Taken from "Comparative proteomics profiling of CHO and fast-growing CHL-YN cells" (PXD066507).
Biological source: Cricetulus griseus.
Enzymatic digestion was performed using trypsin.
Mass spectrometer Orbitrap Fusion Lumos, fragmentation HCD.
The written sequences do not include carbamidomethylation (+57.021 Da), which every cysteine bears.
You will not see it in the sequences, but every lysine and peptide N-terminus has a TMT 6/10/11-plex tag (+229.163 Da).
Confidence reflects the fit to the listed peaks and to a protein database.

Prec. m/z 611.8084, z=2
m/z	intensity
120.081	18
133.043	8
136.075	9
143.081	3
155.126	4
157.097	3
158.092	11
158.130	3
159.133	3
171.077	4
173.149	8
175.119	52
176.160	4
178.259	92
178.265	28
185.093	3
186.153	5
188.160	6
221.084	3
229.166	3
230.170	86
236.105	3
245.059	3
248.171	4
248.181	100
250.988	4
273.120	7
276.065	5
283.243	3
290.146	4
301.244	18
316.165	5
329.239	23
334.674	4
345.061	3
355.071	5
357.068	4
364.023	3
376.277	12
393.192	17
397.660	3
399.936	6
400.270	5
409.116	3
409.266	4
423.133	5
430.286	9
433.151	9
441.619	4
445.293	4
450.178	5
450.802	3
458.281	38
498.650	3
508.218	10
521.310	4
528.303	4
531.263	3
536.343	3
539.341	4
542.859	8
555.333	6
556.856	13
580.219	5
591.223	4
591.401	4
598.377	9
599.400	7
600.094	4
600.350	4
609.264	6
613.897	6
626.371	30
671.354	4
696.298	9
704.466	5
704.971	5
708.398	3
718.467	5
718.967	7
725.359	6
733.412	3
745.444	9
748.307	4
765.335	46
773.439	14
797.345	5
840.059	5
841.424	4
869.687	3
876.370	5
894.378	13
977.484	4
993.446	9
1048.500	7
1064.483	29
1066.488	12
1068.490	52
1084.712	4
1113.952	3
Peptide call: VEPAFCDR
Estimated probability: 0.99
PTMs: only the fixed ones
Elemental formula: C50[13C]4H84N13[15N]O16S
Theoretical neutral mass: 1221.6015 Da
Intensity explained: 41%
Cleavages seen: 7 of 7
Measured neutral mass: 1221.602 Da
Fragment assignments:
120.081	immonium F
133.043	immonium C(cam)
158.092	y1-NH3
175.119	y1
230.170	intact tag
273.120	y2-NH3
290.146	y2
301.244	a1
316.165	internal PAF
329.239	b1
423.133	internal FCD
430.286	a2
433.151	y3-NH3
450.178	y3
458.281	b2
555.333	b3
580.219	y4-NH3
591.223	internal PAFCD
598.377	a4
626.371	b4
745.444	a5
748.307	y6-NH3
765.335	y6
773.439	b5
876.370	y7-H2O
894.378	y7
1048.500	b7